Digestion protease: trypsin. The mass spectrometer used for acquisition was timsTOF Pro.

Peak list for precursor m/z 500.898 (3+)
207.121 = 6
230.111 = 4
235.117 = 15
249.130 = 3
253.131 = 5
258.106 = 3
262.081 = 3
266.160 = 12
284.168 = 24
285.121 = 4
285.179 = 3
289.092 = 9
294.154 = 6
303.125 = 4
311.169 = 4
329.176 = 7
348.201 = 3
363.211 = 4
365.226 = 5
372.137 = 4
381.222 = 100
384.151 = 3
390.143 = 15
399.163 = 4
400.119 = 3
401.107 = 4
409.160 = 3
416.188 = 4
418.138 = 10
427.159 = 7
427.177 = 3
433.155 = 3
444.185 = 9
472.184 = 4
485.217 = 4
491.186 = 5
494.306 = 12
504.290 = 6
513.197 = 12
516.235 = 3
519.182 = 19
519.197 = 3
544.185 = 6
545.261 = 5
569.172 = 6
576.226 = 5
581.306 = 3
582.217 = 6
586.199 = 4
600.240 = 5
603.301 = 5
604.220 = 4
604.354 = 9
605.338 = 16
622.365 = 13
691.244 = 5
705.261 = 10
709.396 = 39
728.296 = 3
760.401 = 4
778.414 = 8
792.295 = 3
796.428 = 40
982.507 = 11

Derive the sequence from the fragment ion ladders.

The 3+ precursor ion, m/z 500.898, has neutral mass 1499.672 Da.

y-ion ladder, read starting at the C-terminus, from H2O plus a proton (19.018):
y2 284.168: +265.150 = a gap that could be H + K
y3 381.222: +97.054 = P
y4 494.306: +113.084 = L/I
y5 622.365: +128.059 = Q
y6 709.396: +87.031 = S
y7 796.428: +87.032 = S
y8 982.507: +186.079 = W
From: last y ion; to: whole peptide (MH+); difference: 518.17 = a stretch of undetermined residues

b ladder from the N-terminus, baseline proton = 1.007:
b2 262.081: +261.074 = a gap that could be C(+57.02) + T, or M(+15.99) + N
b3 390.143: +128.062 = Q
b4 519.182: +129.039 = E
b5 705.261: +186.079 = W
b6 792.295: +87.034 = S

These singly charged ions give only part of the sequence: [261.074 Da]QEWSSQLP[265.150 Da]. L is written for L/I.

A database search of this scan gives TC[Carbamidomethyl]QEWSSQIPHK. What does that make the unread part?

TC[Carbamidomethyl] accounts for the 261.074 gap (calc. 261.078).
HK accounts for the 265.150 gap (calc. 265.154).
Peptide mass: 1499.683 Da (calculated).

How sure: firm, 99%
Peak annotations: y3 381.222 | y7 796.428 | y6 709.396 | y2 284.168 | b4 519.182 | y5-NH3 605.338 | int PH 235.117 | b3 390.143 | y5 622.365 | y2-H2O 266.160 | y4 494.306 | y8 982.507 | b5 705.261 | int C[Carbamidomethyl]QE 418.138 | int QEW 444.185 | int C[Carbamidomethyl]Q 289.092 | y7-H2O 778.414 | a4 491.186 | int QE-CO 230.111 | y3-H2O 363.211 | b3-H2O 372.137 | int IPH 348.201 | b6 792.295 | b2 262.081 | int QE 258.106